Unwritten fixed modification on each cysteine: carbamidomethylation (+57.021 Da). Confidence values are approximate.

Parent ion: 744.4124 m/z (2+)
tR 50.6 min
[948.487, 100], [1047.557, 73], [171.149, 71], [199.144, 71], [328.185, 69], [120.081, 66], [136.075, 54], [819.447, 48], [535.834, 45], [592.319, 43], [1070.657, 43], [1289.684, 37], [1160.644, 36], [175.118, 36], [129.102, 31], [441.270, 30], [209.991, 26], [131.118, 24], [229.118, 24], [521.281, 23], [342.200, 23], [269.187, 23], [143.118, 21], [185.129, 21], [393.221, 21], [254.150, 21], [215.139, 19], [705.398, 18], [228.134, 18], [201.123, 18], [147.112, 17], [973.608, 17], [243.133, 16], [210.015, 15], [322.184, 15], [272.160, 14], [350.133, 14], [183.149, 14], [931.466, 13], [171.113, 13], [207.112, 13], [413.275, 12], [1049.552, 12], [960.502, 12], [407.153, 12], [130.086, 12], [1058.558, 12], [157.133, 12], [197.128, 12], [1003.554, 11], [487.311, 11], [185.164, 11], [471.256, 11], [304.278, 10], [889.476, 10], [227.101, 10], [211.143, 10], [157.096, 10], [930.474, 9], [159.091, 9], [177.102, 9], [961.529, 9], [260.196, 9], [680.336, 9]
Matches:
1) VVELVENLAQAFR (very strong, 99%)
Calculated mass: 1486.8144 Da; Backbone bonds with an ion: 11 of 12; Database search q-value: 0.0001; Organism: Toxoplasma gondii; Residues the ladder does not order: none
Annotated peaks: 948.49: y8, 1047.56: y9, 171.15: a2, 199.14: b2, 328.19: b3, 120.08: imm(F), 819.45: y7, 592.32: y5, 1289.68: y11, 1160.64: y10, 175.12: y1, 441.27: b4, 229.12: internal VE, 521.28: y4, 342.20: internal VEL, 393.22: y3, 215.14: internal EL-CO, 705.40: y6, 228.13: internal NL, 201.12: internal VE-CO, 243.13: internal EL, 322.18: y2, 931.47: y8-NH3, 413.28: a4, 930.47: y8-H2O
Likely co-fragmented peptide: LASFPPYLIVQLK, charge 2, m/z 744.94; its peaks: 147.11: y1, 185.13: b2, 260.20: y2, 272.16: b3, 889.48: b8, 973.61: y8, 1070.66: y9

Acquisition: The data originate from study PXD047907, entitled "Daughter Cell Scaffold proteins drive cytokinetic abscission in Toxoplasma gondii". Source species: Toxoplasma gondii GT1. Experimental condition: material: tachyzoites. For digestion, trypsin was used. Run on Q Exactive.